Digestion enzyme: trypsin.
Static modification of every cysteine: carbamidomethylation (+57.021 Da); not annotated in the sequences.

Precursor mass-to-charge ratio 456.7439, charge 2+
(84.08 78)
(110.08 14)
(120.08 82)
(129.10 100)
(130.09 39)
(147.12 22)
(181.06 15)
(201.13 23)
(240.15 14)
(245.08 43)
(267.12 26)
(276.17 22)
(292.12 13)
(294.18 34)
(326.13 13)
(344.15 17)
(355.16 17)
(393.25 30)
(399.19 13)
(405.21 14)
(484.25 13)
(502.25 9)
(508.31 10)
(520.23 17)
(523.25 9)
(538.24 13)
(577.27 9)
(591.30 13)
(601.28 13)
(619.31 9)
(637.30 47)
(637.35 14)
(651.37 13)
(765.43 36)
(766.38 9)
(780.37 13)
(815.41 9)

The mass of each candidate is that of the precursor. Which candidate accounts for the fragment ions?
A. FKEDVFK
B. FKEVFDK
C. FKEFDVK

A: FKEDVFK. A count of matched b and y ions gives 8 for A, 4 for B and 4 for C.

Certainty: almost certain
Annotation: imm F at 120.08 | b2 at 276.17 | y2 at 294.18 | int. EDV at 344.15 | y3 at 393.25 | b3 at 405.21 | b4 at 520.23 | b5 at 619.31 | y6 at 765.43 | b6 at 766.38